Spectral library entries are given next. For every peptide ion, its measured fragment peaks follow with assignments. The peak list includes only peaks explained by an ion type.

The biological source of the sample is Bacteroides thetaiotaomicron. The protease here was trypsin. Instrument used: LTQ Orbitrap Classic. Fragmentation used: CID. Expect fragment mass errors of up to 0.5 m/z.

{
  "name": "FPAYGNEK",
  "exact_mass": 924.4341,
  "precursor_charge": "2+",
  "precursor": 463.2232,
  "ms2": {"217.09": [7, "a2"], "245.13": [12, "b2"], "316.17": [4, "b3"], "389.89": [100, "y7²⁺"], "447.27": [13, "y4"], "448.29": [2, "y4 iso1"], "451.31": [3, "a4"], "479.28": [2, "b4"], "610.37": [17, "y5"], "611.40": [4, "y5 iso1"], "681.41": [55, "y6"], "682.50": [12, "y6 iso1"], "778.51": [13, "y7"], "779.43": [5, "b7"]}
}
Posterior probability: 99%

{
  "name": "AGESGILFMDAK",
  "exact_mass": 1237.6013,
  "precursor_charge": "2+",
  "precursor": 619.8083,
  "ms2": {"218.17": [9, "y2"], "258.12": [5, "b3"], "333.23": [15, "y3"], "345.17": [6, "b4"], "402.23": [4, "b5"], "464.31": [26, "y4"], "497.31": [21, "b6-H2O"], "515.24": [25, "b6"], "610.71": [100, "prec-H2O²⁺"], "724.41": [74, "y6"], "725.40": [5, "y6 iso1"], "757.44": [11, "b8-H2O"], "775.37": [19, "b8"], "837.49": [16, "y7"], "888.50": [5, "b9-H2O"], "894.46": [24, "y8"], "906.44": [18, "b9"], "981.52": [25, "y9"], "1021.39": [25, "b10"], "1022.48": [2, "b10 iso1"]}
}
Posterior probability: 99%

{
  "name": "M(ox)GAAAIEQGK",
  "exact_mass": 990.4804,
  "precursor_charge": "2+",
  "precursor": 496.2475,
  "ms2": {"204.22": [5, "y2"], "205.18": [26, "b2"], "276.14": [35, "b3"], "332.39": [12, "y3"], "347.33": [14, "b4"], "418.22": [21, "b5"], "461.31": [33, "y4"], "462.22": [11, "y4 iso1"], "531.33": [17, "b6"], "574.43": [42, "y5"], "642.41": [3, "b7-H2O"], "645.42": [60, "y6"], "646.44": [3, "y6 iso1"], "660.44": [6, "b7"], "716.42": [100, "y7"], "717.51": [6, "y7 iso1"], "787.42": [14, "y8"], "844.46": [9, "y9"]}
}
Posterior probability: 99%

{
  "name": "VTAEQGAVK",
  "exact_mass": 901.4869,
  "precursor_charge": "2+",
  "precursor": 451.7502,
  "ms2": {"147.19": [2, "y1"], "173.09": [9, "a2"], "201.07": [18, "b2"], "246.24": [2, "y2"], "254.21": [5, "b3-H2O"], "351.79": [5, "y7²⁺"], "374.44": [5, "y4"], "401.20": [3, "b4"], "402.33": [8, "y8²⁺"], "442.82": [61, "prec-H2O²⁺"], "502.37": [9, "y5"], "529.33": [2, "b5"], "631.41": [14, "y6"], "657.45": [3, "b7"], "702.42": [100, "y7"], "703.51": [3, "y7 iso1"], "738.40": [2, "b8-H2O"], "756.34": [9, "b8"], "803.47": [11, "y8"]}
}
Posterior probability: 99%